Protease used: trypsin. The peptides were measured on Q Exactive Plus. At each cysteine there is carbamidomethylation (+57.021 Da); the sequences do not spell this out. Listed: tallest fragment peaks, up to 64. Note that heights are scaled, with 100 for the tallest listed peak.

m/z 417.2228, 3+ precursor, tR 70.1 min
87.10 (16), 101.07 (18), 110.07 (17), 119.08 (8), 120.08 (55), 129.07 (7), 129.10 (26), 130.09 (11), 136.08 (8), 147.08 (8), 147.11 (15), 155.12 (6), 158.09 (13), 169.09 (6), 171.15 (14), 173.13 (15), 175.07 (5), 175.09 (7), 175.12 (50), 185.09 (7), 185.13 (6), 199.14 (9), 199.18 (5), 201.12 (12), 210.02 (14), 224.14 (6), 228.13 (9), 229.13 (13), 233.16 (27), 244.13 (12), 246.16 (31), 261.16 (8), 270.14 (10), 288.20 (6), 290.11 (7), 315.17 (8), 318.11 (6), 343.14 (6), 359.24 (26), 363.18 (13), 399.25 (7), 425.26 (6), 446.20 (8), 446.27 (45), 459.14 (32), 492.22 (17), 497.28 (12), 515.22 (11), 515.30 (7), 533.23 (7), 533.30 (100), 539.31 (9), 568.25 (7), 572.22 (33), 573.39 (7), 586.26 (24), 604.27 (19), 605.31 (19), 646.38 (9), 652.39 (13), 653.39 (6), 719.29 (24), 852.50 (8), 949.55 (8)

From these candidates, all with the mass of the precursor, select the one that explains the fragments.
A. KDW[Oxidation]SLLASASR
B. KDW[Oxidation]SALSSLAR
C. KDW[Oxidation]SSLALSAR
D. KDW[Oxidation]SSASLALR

Answer: B
The counts of b and y ions that match are 4 for A, 10 for B, 6 for C and 6 for D.

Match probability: 0.90
Ions assigned:
* 533.30 = y_5
* 175.12 = y_1
* 446.27 = y_4
* 246.16 = y_2
* 359.24 = y_3
* 586.26 = b_5-H2O
* 604.27 = b_5
* 229.13 = y_2-NH3
* 158.09 = y_1-NH3
* 244.13 = b_2
* 515.22 = b_4-H2O
* 646.38 = y_6
* 446.20 = b_3
* 533.23 = b_4
* 515.30 = y_5-H2O